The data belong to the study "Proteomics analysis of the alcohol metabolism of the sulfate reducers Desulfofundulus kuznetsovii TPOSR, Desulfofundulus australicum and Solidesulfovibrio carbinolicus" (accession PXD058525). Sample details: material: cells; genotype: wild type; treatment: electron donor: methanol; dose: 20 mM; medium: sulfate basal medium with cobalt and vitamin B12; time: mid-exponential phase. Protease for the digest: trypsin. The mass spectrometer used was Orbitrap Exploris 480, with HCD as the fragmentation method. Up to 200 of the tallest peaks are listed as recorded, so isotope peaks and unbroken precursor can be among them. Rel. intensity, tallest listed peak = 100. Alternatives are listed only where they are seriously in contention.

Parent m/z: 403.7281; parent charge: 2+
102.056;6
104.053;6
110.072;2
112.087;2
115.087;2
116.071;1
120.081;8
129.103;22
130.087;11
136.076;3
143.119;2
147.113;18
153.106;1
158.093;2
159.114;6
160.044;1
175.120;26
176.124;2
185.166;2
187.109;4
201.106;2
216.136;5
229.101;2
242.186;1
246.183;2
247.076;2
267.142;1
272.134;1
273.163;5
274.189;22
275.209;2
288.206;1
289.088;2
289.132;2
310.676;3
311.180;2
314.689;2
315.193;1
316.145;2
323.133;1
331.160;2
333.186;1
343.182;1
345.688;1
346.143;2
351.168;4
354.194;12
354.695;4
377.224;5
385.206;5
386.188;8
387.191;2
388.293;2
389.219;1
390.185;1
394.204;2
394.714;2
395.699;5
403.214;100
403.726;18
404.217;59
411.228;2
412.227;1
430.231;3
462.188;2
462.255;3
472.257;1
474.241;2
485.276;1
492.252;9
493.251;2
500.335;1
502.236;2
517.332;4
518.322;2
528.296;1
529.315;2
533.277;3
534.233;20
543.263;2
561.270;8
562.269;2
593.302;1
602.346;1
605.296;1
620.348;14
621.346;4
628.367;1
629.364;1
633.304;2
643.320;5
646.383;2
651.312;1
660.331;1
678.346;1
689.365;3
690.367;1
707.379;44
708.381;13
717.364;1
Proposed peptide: VSKDMVK
Est. probability: 99%
Chemical formula: C34H63N9O11S
Monoisotopic mass: 805.4368 Da
Bond coverage: 6 of 6
Protein: Malate dehydrogenase (C3Y92_04735, A0A4P6HIF0)
Cleavage: one end was not made by the enzyme
Stretches of unproven order: none
Labelled peaks: imm(M) at 104.053, y1-H2O at 129.103, y1-NH3 at 130.087, y1 at 147.113, a2 at 159.114, b2 at 187.109, int(SK) at 216.136, y2 at 246.183, int(DM) at 247.076, b5-H2O^2 at 272.134, y5^2 at 310.676, y5^2 M+1 at 311.180, int(SKD) at 331.160, int(DMV) at 346.143, y6^2 at 354.194, y6^2 M+1 at 354.695, y3 at 377.224, prec^2 at 403.726, b4 at 430.231, y4-H2O at 474.241, y4 at 492.252, y4 M+1 at 493.251, a5 at 533.277, b5-H2O at 543.263, b5 at 561.270, b5 M+1 at 562.269, y5 at 620.348, y5 M+1 at 621.346, b6-NH3 at 643.320, y6-H2O at 689.365, y6-H2O M+1 at 690.367, y6 at 707.379, y6 M+1 at 708.381